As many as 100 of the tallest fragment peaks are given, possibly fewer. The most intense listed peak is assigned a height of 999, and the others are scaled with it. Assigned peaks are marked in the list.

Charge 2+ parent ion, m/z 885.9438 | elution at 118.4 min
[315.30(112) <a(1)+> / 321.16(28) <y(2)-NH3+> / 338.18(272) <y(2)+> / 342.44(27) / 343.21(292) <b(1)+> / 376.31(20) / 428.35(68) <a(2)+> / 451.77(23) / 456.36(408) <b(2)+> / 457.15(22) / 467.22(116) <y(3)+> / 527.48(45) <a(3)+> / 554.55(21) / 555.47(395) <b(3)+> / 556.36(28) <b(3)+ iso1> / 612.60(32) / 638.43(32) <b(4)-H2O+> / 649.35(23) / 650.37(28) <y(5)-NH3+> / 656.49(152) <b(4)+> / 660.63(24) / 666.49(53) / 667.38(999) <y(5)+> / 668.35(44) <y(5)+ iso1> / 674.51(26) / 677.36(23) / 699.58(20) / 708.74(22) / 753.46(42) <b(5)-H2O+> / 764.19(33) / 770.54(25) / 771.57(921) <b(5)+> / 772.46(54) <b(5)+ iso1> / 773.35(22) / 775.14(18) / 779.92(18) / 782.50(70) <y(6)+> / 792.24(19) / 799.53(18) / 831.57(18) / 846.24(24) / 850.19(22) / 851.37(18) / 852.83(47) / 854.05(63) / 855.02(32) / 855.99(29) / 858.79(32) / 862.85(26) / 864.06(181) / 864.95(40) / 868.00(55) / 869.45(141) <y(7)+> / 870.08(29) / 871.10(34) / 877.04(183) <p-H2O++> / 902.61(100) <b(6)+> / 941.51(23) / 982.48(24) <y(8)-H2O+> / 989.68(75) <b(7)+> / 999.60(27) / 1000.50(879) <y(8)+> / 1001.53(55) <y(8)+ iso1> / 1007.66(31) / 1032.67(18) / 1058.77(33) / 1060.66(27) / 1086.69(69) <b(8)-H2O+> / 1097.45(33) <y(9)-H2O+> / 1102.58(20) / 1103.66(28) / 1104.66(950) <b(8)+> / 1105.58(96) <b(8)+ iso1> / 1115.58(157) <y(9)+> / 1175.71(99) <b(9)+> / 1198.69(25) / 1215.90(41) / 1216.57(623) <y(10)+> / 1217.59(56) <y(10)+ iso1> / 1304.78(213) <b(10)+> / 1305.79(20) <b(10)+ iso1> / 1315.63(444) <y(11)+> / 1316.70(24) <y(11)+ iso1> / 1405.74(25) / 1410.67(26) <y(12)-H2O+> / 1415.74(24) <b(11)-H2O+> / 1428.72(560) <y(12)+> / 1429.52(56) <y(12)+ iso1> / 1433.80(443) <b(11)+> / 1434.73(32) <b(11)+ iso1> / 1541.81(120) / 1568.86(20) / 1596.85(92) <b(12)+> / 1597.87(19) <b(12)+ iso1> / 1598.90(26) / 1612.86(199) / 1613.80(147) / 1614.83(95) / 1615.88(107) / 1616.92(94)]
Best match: [TMT6plex]-LLVTDMSDAEQ[Deamidated]YR
Match probability: 0.99
Molecular formula: C73[13C]4H124N17[15N]O27S
Precursor mass error: +1.2 ppm
Explained intensity: 81%
Cleavages seen: 12 of 12
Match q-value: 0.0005
Protein match: Histone acetyltransferase type B catalytic subunit (HAT1, O14929)
Location: 337-349
Organism: Homo sapiens
Observed mass: 1769.873 Da
Residues whose order the peaks leave open: none

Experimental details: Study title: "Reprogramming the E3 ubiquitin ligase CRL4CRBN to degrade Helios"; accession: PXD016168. The sample was obtained from Homo sapiens. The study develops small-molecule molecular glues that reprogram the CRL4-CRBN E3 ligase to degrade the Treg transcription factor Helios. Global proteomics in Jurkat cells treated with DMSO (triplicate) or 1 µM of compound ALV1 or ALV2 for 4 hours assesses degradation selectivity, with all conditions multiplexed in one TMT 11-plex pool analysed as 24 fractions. Sample details: run type: fraction series; strain: Jurkat; material: cells; health: T-cell acute lymphoblastic leukemia cell line; time: 4 hours; tmt channels: vehicle (DMSO) x3, ALV1 1 µM, ALV2 1 µM; fraction: 16. Protease for the digest: trypsin. The fragmentation method was CID, and the measurements were made on Orbitrap Fusion Lumos. Low-resolution MS/MS; allow 0.5 m/z on fragment masses.